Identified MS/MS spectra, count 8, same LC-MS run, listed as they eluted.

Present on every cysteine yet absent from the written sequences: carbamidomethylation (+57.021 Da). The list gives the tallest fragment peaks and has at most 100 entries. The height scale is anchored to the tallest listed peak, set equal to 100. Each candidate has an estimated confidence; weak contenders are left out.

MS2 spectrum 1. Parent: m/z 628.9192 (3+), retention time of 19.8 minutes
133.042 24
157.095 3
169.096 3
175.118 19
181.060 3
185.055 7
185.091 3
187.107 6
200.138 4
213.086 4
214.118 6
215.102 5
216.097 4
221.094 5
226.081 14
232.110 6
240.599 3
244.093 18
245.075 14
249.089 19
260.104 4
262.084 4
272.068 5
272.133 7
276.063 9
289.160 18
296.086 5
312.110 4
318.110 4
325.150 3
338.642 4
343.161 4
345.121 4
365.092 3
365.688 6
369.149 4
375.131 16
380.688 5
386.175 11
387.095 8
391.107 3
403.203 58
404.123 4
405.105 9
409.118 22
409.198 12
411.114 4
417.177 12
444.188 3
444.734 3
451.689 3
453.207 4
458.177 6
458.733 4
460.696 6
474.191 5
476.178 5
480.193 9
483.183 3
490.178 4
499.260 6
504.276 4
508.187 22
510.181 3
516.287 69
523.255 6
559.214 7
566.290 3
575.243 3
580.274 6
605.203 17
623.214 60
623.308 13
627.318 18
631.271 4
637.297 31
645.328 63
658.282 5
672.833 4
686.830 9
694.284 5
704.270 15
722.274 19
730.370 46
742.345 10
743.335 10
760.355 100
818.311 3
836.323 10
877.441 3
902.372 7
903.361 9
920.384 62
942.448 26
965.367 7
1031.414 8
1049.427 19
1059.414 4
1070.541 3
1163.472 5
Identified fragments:
| m/z | ion |
|---|---|
| 175.118 | y1 +R |
| 289.160 | y2 +N |
| 403.203 | y3 +N |
| 516.287 | y4 +L |
| 645.328 | y5 +E |
| 760.355 | y6 +D |
| 920.384 | y7 +C |
| 460.696 | y7++ |
| 1049.427 | y8 +E |
| 1163.472 | y9 +N |
| 249.089 | b2 +M(+15.99)T |
| 409.118 | b3 +C |
| 508.187 | b4 +V |
| 623.214 | b5 +D |
| 836.323 | b7 +VN |
| 965.367 | b8 +E |
| 272.133 | y2-NH3 |
| 386.175 | y3-NH3 |
| 499.260 | y4-NH3 |
| 627.318 | y5-H2O |
| 742.345 | y6-H2O |
| 743.335 | y6-NH3 |
| 902.372 | y7-H2O |
| 903.361 | y7-NH3 |
| 451.689 | y7-H2O++ |
| 1031.414 | y8-H2O |
| 185.091 | b2-CH4SO |
| 345.121 | b3-CH4SO |
| 391.107 | b3-H2O |
| 444.188 | b4-CH4SO |
| 490.178 | b4-H2O |
| 559.214 | b5-CH4SO |
| 605.203 | b5-H2O |
| 658.282 | b6-CH4SO |
| 704.270 | b6-H2O |
| 818.311 | b7-H2O |
| 221.094 | a2 |
| 480.193 | a4 |
| 187.107 | internal VD-CO |
| 214.118 | internal VN |
| 215.102 | internal VD |
| 216.097 | internal NE-CO |
| 226.081 | internal NE-H2O |
| 232.110 | internal CV-CO |
| 244.093 | internal NE |
| 245.075 | internal DE |
| 260.104 | internal CV |
| 262.084 | internal TC |
| 276.063 | internal CD |
| 325.150 | internal VNE-H2O |
| 343.161 | internal VNE |
| 375.131 | internal CVD |
| 387.095 | internal ECD-H2O |
| 404.123 | internal NEC |
| 405.105 | internal ECD |
| 476.178 | internal TCVD |
| 133.042 | imm. C(cam) |
Possible peptides: {"M(+15.99)TCVDVNECDELNNR": "99%"}
Monoisotopic mass: 1883.7448 Da
Share of listed intensity explained: 74%
Observed mass: 1883.736 Da

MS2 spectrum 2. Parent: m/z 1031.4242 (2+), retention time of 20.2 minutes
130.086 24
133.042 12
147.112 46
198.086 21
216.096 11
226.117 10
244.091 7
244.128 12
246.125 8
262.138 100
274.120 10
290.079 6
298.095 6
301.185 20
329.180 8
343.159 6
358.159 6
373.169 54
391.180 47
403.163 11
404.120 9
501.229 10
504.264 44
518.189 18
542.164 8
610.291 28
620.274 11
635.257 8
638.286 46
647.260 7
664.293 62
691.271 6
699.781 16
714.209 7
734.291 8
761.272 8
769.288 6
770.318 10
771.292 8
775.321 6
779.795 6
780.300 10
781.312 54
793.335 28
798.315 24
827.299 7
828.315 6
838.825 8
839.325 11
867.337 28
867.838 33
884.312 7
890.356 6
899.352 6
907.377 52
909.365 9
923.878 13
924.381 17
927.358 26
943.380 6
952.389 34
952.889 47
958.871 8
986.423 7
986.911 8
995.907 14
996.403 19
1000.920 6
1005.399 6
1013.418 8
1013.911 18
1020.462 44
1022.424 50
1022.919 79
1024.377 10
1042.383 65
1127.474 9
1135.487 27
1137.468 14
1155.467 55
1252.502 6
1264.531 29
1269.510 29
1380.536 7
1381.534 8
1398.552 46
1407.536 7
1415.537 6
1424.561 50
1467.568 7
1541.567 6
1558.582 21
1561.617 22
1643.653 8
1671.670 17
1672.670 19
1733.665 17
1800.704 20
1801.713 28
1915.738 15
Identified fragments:
| m/z | ion |
|---|---|
| 147.112 | y1 +K |
| 262.138 | y2 +D |
| 391.180 | y3 +E |
| 504.264 | y4 +L |
| 664.293 | y5 +C |
| 793.335 | y6 +E |
| 907.377 | y7 +N |
| 1020.462 | y8 +I |
| 1135.487 | y9 +D |
| 1264.531 | y10 +E |
| 1424.561 | y11 +C |
| 1561.617 | y12 +H |
| 781.312 | y12++ |
| 838.825 | y13++ +D |
| 1733.665 | y14 +G |
| 867.337 | y14++ |
| 923.878 | y15++ +L |
| 952.389 | y16++ +G |
| 995.907 | y17++ +S |
| 216.096 | b3 +ASG |
| 329.180 | b4 +L |
| 501.229 | b6 +GD |
| 638.286 | b7 +H |
| 798.315 | b8 +C |
| 927.358 | b9 +E |
| 1042.383 | b10 +D |
| 1155.467 | b11 +I |
| 1269.510 | b12 +N |
| 635.257 | b12++ |
| 1398.552 | b13 +E |
| 699.781 | b13++ |
| 1558.582 | b14 +C |
| 779.795 | b14++ |
| 1671.670 | b15 +L |
| 1800.704 | b16 +E |
| 1915.738 | b17 +D |
| 130.086 | y1-NH3 |
| 244.128 | y2-H2O |
| 373.169 | y3-H2O |
| 775.321 | y6-H2O |
| 890.356 | y7-NH3 |
| 1407.536 | y11-NH3 |
| 943.380 | y16-H2O++ |
| 198.086 | b3-H2O |
| 620.274 | b7-H2O |
| 780.300 | b8-H2O |
| 1024.377 | b10-H2O |
| 1380.536 | b13-H2O |
| 1381.534 | b13-NH3 |
| 691.271 | b13-NH3++ |
| 1541.567 | b14-NH3 |
| 301.185 | a4 |
| 610.291 | a7 |
| 770.318 | a8 |
| 1127.474 | a11 |
| 1022.424 | precursor-H2O++ |
| 244.091 | internal NE |
| 246.125 | internal CL-CO |
| 274.120 | internal CL |
| 290.079 | internal CE |
| 298.095 | internal HC |
| 343.159 | internal DIN |
| 358.159 | internal EDI |
| 403.163 | internal ECL |
| 404.120 | internal NEC |
| 518.189 | internal CEDI |
| 542.164 | internal DHCE |
| 133.042 | imm. C(cam) |
| 839.325 | y13++ M+1 |
| 867.838 | y14++ M+1 |
| 924.381 | y15++ M+1 |
| 952.889 | y16++ M+1 |
| 996.403 | y17++ M+1 |
| 1022.919 | precursor-H2O++ M+1 |
| 1672.670 | b15 M+1 |
| 1801.713 | b16 M+1 |
Possible peptides: {"ASGLGDHCEDINECLEDK": "99%"}
Monoisotopic mass: 2060.8415 Da
Share of listed intensity explained: 91%
Observed mass: 2060.834 Da

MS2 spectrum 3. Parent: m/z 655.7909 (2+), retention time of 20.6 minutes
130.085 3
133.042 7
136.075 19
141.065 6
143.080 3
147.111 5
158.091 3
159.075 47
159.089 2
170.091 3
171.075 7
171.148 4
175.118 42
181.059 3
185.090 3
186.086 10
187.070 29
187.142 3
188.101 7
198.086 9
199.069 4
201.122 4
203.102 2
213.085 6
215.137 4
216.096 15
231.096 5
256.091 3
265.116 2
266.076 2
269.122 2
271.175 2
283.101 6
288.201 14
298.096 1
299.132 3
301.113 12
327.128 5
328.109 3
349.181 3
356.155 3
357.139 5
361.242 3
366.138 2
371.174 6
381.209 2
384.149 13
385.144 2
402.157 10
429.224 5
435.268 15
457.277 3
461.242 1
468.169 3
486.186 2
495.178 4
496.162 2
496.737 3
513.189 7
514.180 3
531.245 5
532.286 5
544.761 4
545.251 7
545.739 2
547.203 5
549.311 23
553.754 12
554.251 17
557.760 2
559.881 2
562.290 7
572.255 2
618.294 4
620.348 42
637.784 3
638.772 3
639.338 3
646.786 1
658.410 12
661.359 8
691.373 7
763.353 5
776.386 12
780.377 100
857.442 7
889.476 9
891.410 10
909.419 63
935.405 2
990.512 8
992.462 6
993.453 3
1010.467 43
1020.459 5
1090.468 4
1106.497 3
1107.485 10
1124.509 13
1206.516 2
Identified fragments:
| m/z | ion |
|---|---|
| 175.118 | y1 +R |
| 288.201 | y2 +I |
| 435.268 | y3 +F |
| 549.311 | y4 +N |
| 620.348 | y5 +A |
| 780.377 | y6 +C |
| 909.419 | y7 +E |
| 1010.467 | y8 +T |
| 1124.509 | y9 +N |
| 187.070 | b2 +DA |
| 301.113 | b3 +N |
| 402.157 | b4 +T |
| 158.091 | y1-NH3 |
| 271.175 | y2-NH3 |
| 532.286 | y4-NH3 |
| 763.353 | y6-NH3 |
| 891.410 | y7-H2O |
| 992.462 | y8-H2O |
| 1106.497 | y9-H2O |
| 1107.485 | y9-NH3 |
| 553.754 | y9-H2O++ |
| 283.101 | b3-H2O |
| 384.149 | b4-H2O |
| 513.189 | b5-H2O |
| 514.180 | b5-NH3 |
| 159.075 | a2 |
| 646.786 | precursor-H2O++ |
| 186.086 | internal AN |
| 188.101 | internal NT-CO |
| 198.086 | internal NT-H2O |
| 203.102 | internal TE-CO |
| 213.085 | internal TE-H2O |
| 216.096 | internal NT |
| 231.096 | internal TE |
| 133.042 | imm. C(cam) |
Possible peptides: {"DANTECANFIR": "99%"}
Monoisotopic mass: 1309.5721 Da
Share of listed intensity explained: 68%
Observed mass: 1309.567 Da

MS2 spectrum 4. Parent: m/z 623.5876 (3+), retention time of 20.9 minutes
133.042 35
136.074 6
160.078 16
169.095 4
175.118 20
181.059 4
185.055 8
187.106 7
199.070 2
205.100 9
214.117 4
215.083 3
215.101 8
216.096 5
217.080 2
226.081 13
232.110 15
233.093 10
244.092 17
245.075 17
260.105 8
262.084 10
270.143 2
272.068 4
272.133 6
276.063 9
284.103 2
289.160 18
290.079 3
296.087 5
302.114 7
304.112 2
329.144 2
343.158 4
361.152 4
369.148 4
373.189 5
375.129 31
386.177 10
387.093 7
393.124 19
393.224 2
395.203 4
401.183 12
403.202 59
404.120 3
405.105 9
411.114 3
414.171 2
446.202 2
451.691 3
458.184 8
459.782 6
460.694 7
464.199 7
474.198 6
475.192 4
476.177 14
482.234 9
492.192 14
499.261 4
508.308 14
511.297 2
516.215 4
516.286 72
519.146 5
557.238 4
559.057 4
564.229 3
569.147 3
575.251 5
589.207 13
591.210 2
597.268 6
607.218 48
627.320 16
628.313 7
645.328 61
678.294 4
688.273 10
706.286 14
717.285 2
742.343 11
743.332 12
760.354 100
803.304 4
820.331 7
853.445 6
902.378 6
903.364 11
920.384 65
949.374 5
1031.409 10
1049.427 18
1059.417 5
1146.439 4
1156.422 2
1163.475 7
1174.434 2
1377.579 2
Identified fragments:
| m/z | ion |
|---|---|
| 175.118 | y1 +R |
| 289.160 | y2 +N |
| 403.202 | y3 +N |
| 516.286 | y4 +L |
| 645.328 | y5 +E |
| 760.354 | y6 +D |
| 920.384 | y7 +C |
| 460.694 | y7++ |
| 1049.427 | y8 +E |
| 1163.475 | y9 +N |
| 233.093 | b2 +MT |
| 393.124 | b3 +C |
| 492.192 | b4 +V |
| 607.218 | b5 +D |
| 706.286 | b6 +V |
| 820.331 | b7 +N |
| 949.374 | b8 +E |
| 272.133 | y2-NH3 |
| 386.177 | y3-NH3 |
| 499.261 | y4-NH3 |
| 627.320 | y5-H2O |
| 742.343 | y6-H2O |
| 743.332 | y6-NH3 |
| 902.378 | y7-H2O |
| 903.364 | y7-NH3 |
| 451.691 | y7-H2O++ |
| 1031.409 | y8-H2O |
| 516.215 | y8-H2O++ |
| 1146.439 | y9-NH3 |
| 215.083 | b2-H2O |
| 589.207 | b5-H2O |
| 688.273 | b6-H2O |
| 803.304 | b7-NH3 |
| 205.100 | a2 |
| 464.199 | a4 |
| 678.294 | a6 |
| 187.106 | internal VD-CO |
| 214.117 | internal VN |
| 215.101 | internal VD |
| 216.096 | internal NE-CO |
| 217.080 | internal DE-CO |
| 226.081 | internal NE-H2O |
| 232.110 | internal CV-CO |
| 244.092 | internal NE |
| 245.075 | internal DE |
| 260.105 | internal CV |
| 262.084 | internal TC |
| 272.068 | internal EC-H2O |
| 276.063 | internal CD |
| 290.079 | internal EC |
| 329.144 | internal DVN |
| 343.158 | internal VNE |
| 361.152 | internal TCV |
| 375.129 | internal CVD |
| 387.093 | internal ECD-H2O |
| 404.120 | internal NEC |
| 405.105 | internal ECD |
| 458.184 | internal DVNE |
| 474.198 | internal CVDV |
| 476.177 | internal TCVD |
| 519.146 | internal NECD |
| 133.042 | imm. C(cam) |
Possible peptides: {"MTCVDVNECDELNNR": "99%"}
Monoisotopic mass: 1867.7499 Da
Share of listed intensity explained: 84%
Observed mass: 1867.741 Da

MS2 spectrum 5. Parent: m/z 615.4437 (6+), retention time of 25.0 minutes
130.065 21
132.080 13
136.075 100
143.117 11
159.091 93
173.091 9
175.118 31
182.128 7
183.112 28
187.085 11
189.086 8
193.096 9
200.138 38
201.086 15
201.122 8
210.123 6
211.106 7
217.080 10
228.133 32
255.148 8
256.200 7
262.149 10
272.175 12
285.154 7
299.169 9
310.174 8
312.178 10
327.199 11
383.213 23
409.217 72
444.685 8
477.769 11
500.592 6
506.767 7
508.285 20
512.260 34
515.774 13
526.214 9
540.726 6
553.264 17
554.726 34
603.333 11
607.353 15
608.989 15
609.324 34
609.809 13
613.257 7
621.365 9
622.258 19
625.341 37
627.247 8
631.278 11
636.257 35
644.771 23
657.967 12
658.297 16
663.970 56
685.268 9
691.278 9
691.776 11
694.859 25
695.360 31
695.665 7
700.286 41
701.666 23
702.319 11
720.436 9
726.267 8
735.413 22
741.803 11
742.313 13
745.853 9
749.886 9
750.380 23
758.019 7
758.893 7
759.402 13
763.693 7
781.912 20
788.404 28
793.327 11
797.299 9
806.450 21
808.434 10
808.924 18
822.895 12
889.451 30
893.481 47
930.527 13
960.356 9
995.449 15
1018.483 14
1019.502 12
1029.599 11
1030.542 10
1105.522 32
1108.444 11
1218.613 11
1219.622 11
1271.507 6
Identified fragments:
| m/z | ion |
|---|---|
| 175.118 | y1 +R |
| 262.149 | y2 +S |
| 409.217 | y3 +F |
| 508.285 | y4 +V |
| 621.365 | y5 +L |
| 735.413 | y6 +N |
| 806.450 | y7 +A |
| 893.481 | y8 +S |
| 1030.542 | y9 +H |
| 515.774 | y9++ |
| 822.895 | y14++ |
| 995.449 | y17++ +SEE |
| 663.970 | y17+++ |
| 701.666 | y18+++ +L |
| 763.693 | y19+++ +W |
| 631.278 | b5 |
| 444.685 | b7++ +PC |
| 526.214 | b8++ +Y |
| 1108.444 | b9 +G |
| 554.726 | b9++ |
| 1271.507 | b10 +Y |
| 636.257 | b10++ |
| 700.286 | b11++ +Q |
| 793.327 | b12++ +W |
| 506.767 | y9-H2O++ |
| 745.853 | y13-NH3++ |
| 627.247 | b10-H2O++ |
| 691.278 | b11-H2O++ |
| 691.776 | b11-NH3++ |
| 183.112 | internal LS-H2O |
| 189.086 | internal SE-CO |
| 200.138 | internal NL-CO |
| 201.122 | internal LS |
| 217.080 | internal SE |
| 228.133 | internal NL |
| 299.169 | internal ANL |
| 327.199 | internal NLV |
| 136.075 | imm. Y |
| 159.091 | imm. W |
Possible peptides: {"YKDHSPCYGYQWLSEEHQDAYHSANLVFSR": "99%"}
Monoisotopic mass: 3686.6273 Da
Share of listed intensity explained: 51%
Observed mass: 3686.619 Da

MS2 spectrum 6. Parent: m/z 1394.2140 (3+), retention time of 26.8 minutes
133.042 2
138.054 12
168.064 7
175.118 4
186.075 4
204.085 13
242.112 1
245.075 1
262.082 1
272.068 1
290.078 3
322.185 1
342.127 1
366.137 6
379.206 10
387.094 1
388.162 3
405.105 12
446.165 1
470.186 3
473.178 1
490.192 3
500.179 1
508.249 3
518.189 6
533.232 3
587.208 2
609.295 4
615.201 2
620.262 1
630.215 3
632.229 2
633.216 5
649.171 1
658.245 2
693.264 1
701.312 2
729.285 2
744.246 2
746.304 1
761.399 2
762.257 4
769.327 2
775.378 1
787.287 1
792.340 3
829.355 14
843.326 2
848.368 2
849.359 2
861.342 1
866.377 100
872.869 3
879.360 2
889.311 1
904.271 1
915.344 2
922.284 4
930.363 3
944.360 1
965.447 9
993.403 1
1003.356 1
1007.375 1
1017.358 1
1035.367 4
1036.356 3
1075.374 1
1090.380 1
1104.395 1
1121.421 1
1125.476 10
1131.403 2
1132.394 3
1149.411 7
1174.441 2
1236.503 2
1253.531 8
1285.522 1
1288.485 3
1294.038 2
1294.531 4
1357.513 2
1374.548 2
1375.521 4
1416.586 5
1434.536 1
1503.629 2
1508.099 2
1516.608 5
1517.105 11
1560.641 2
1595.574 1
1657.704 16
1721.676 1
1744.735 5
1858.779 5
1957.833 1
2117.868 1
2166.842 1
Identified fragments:
| m/z | ion |
|---|---|
| 175.118 | y1 +R |
| 322.185 | y2 +F |
| 379.206 | y3 +G |
| 508.249 | y4 +E |
| 609.295 | y5 +T |
| 769.327 | y6 +C |
| 866.377 | y7 +P |
| 965.447 | y8 +V |
| 1125.476 | y9 +C |
| 1253.531 | y10 +Q |
| 1416.586 | y11 +Y |
| 1503.629 | y12 +S |
| 1560.641 | y13 +G |
| 1657.704 | y14 +P |
| 829.355 | y14++ |
| 1744.735 | y15 +S |
| 872.869 | y15++ |
| 1858.779 | y16 +N |
| 1957.833 | y17 +V |
| 2117.868 | y18 +C |
| 1294.038 | y22++ |
| 1516.608 | y26++ |
| 290.078 | b2 +CE |
| 405.105 | b3 +D |
| 518.189 | b4 +I |
| 633.216 | b5 +D |
| 762.257 | b6 +E |
| 922.284 | b7 +C |
| 1035.367 | b8 +L |
| 1149.411 | b9 +N |
| 1434.536 | b12 +PST |
| 848.368 | y7-H2O |
| 849.359 | y7-NH3 |
| 1236.503 | y10-NH3 |
| 1285.522 | y22-NH3++ |
| 1508.099 | y26-NH3++ |
| 272.068 | b2-H2O |
| 387.094 | b3-H2O |
| 500.179 | b4-H2O |
| 615.201 | b5-H2O |
| 744.246 | b6-H2O |
| 904.271 | b7-H2O |
| 1017.358 | b8-H2O |
| 1131.403 | b9-H2O |
| 1132.394 | b9-NH3 |
| 133.042 | a1 |
| 262.082 | a2 |
| 490.192 | a4 |
| 1007.375 | a8 |
| 1121.421 | a9 |
| 242.112 | internal SPG |
| 245.075 | internal ED |
| 342.127 | internal PDE |
| 388.162 | internal CLN |
| 446.165 | internal PSTC |
| 470.186 | internal PDEQ |
| 533.232 | internal PGSYQ |
| 630.215 | internal PDEQC |
| 658.245 | internal PSTCPD |
| 693.264 | internal PGSYQC |
| 729.285 | internal PDEQCV |
| 1294.531 | y22++ M+1 |
| 1517.105 | y26++ M+1 |
Possible peptides: {"CEDIDECLNPSTCPDEQCVNSPGSYQCVPCTEGFR": "98%"}
Monoisotopic mass: 4179.6319 Da
Share of listed intensity explained: 77%
Observed mass: 4179.620 Da

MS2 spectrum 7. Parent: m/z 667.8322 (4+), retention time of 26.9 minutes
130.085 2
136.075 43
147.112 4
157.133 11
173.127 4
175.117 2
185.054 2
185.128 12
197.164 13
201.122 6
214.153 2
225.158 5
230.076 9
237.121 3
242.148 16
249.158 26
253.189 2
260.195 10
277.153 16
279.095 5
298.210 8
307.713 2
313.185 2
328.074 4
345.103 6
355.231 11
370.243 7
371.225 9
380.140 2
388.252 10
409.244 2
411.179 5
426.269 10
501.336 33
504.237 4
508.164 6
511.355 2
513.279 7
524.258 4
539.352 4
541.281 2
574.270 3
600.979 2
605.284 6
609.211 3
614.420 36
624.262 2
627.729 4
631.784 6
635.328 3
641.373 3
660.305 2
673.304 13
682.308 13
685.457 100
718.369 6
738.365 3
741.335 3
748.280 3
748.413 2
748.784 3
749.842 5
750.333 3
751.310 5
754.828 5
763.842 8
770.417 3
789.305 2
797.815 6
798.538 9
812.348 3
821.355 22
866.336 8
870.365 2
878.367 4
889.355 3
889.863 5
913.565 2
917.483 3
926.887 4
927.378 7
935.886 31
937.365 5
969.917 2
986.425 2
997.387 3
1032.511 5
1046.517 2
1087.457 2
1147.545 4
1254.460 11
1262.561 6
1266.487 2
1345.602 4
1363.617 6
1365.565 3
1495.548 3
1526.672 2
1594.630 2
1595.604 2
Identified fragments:
| m/z | ion |
|---|---|
| 147.112 | y1 +K |
| 260.195 | y2 +L |
| 388.252 | y3 +Q |
| 501.336 | y4 +L |
| 614.420 | y5 +L |
| 307.713 | y5++ |
| 685.457 | y6 +A |
| 798.538 | y7 +I |
| 913.565 | y8 +D |
| 277.153 | b2 +YI |
| 513.279 | b4 +VH |
| 641.373 | b5 +K |
| 770.417 | b6 +E |
| 917.483 | b7 +F |
| 1032.511 | b8 +D |
| 1147.545 | b9 +D |
| 574.270 | b9++ |
| 1262.561 | b10 +D |
| 631.784 | b10++ |
| 1363.617 | b11 +T |
| 682.308 | b11++ |
| 1526.672 | b12 +Y |
| 763.842 | b12++ |
| 821.355 | b13++ +D |
| 878.367 | b14++ +N |
| 935.886 | b15++ +D |
| 624.262 | b15+++ |
| 130.085 | y1-NH3 |
| 370.243 | y3-H2O |
| 371.225 | y3-NH3 |
| 1345.602 | b11-H2O |
| 673.304 | b11-H2O++ |
| 754.828 | b12-H2O++ |
| 812.348 | b13-H2O++ |
| 926.887 | b15-H2O++ |
| 927.378 | b15-NH3++ |
| 249.158 | a2 |
| 157.133 | internal IA-CO |
| 185.128 | internal IA |
| 214.153 | internal LQ-CO |
| 230.076 | internal DN |
| 242.148 | internal LQ |
| 279.095 | internal YD |
| 298.210 | internal IAL |
| 345.103 | internal DND |
| 355.231 | internal LLQ |
| 380.140 | internal DTY |
| 426.269 | internal ALLQ |
| 508.164 | internal YDND |
| 136.075 | imm. Y |
Possible peptides: {"YIVHKEFDDDTYDNDIALLQLK": "99%"}
Monoisotopic mass: 2667.3068 Da
Share of listed intensity explained: 76%
Observed mass: 2667.300 Da

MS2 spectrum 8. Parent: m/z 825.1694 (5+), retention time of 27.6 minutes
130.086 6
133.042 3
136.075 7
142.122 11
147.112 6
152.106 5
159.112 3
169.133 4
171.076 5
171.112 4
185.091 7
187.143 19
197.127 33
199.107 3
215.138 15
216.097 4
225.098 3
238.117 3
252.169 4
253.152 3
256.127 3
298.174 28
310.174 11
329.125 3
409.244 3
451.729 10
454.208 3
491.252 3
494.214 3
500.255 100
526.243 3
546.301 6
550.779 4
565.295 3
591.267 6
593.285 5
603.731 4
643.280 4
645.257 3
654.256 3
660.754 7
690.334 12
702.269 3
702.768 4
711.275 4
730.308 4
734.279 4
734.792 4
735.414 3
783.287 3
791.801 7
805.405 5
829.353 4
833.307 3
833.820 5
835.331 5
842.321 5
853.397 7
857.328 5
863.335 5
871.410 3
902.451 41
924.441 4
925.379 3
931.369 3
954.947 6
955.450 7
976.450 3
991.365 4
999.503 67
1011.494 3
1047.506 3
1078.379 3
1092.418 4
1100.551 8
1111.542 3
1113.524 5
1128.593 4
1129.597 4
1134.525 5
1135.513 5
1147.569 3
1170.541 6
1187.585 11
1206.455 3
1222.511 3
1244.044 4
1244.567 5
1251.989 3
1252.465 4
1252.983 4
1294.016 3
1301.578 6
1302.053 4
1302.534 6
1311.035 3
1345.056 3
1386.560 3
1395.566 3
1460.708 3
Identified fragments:
| m/z | ion |
|---|---|
| 147.112 | y1 +K |
| 310.174 | y2 +Y |
| 409.244 | y3 +V |
| 546.301 | y4 +H |
| 805.405 | y6 +CV |
| 902.451 | y7 +P |
| 451.729 | y7++ |
| 999.503 | y8 +P |
| 500.255 | y8++ |
| 1100.551 | y9 +T |
| 550.779 | y9++ |
| 1187.585 | y10 +S |
| 1460.708 | y13 +SSV |
| 924.441 | y16++ +SHY |
| 1047.506 | y18++ +FV |
| 1170.541 | y20++ +DM |
| 215.138 | b2 +LT |
| 130.086 | y1-NH3 |
| 197.127 | b2-H2O |
| 298.174 | b3-H2O |
| 187.143 | a2 |
| 171.112 | internal TP-CO |
| 199.107 | internal TP |
| 216.097 | internal SQ |
| 225.098 | internal SH |
| 238.117 | internal TPG-H2O |
| 256.127 | internal TPG |
| 454.208 | internal PPCV |
| 494.214 | internal PCVH |
| 591.267 | internal PPCVH |
| 593.285 | internal PCVHV |
| 690.334 | internal PPCVHV |
| 133.042 | imm. C(cam) |
| 136.075 | imm. Y |
Possible peptides: {"LTTPGFSHSCSMSQNFDMFVSHYSSVSTPPCVHVYK": "90%"}
Monoisotopic mass: 4120.8216 Da
Share of listed intensity explained: 62%
Observed mass: 4120.811 Da

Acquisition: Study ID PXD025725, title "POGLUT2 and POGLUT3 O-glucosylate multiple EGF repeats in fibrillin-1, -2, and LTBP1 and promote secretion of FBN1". The sample under study is from Homo sapiens. Sample details: strain: HEK293T; material: recombinant protein purified from conditioned medium; genotype: wild type; protein: LTBP1. The protease here was trypsin. Recorded with HCD fragmentation (instrument: Q Exactive).